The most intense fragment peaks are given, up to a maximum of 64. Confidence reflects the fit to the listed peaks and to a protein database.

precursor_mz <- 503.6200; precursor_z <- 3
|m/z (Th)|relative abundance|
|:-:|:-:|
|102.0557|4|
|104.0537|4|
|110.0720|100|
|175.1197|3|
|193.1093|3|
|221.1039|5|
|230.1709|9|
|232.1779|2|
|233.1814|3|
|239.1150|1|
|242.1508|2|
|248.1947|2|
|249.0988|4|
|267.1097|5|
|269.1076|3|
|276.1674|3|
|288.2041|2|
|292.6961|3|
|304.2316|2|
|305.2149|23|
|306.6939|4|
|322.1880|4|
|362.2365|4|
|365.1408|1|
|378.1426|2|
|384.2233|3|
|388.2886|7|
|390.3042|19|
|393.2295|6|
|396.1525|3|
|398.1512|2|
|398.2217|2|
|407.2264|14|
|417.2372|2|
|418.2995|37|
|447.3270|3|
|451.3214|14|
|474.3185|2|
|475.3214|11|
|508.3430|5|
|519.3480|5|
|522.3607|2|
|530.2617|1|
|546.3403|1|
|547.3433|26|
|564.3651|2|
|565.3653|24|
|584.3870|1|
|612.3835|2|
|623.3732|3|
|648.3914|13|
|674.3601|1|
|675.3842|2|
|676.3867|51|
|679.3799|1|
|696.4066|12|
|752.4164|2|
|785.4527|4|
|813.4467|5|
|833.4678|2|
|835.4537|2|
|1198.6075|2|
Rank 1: (+304.21)-LEEHMNK(+304.21)
Confidence: 99%
Calculated monoisotopic mass: 1507.8314 Da | Error: +4.5 ppm | Intensity explained: 78% | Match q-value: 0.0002 | Order not fixed by the main ion series: none
Labelled peaks: {"E immonium": 102.0557, "M immonium": 104.0537, "H immonium": 110.0720, "EH-CO internal": 239.1150, "EH-H2O internal": 249.0988, "EH internal": 267.1097, "HM internal": 269.1076, "cleaved tag": 305.2149, "EEH-H2O internal": 378.1426, "a1+": 390.3042, "EEH internal": 396.1525, "EHM internal": 398.1512, "b4-H2O++": 398.2217, "b4++": 407.2264, "y4++": 417.2372, "b1+": 418.2995, "y1+": 451.3214, "a2+": 519.3480, "b2+": 547.3433, "y2+": 565.3653, "a3+": 648.3914, "b3+": 676.3867, "y3-NH3+": 679.3799, "y3+": 696.4066, "a4+": 785.4527, "b4+": 813.4467, "y4+": 833.4678}

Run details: The sample was obtained from Mus musculus. The study examines how protein solubility changes in mouse heart tissue with aging, profiling soluble and insoluble protein fractions. Samples from different ages were labeled with 18-plex TMT, pooled and fractionated, so each run holds all conditions. Sample details: material: heart tissue; fraction: 31. Protease used: trypsin. Run on Q Exactive HF, fragmented with HCD.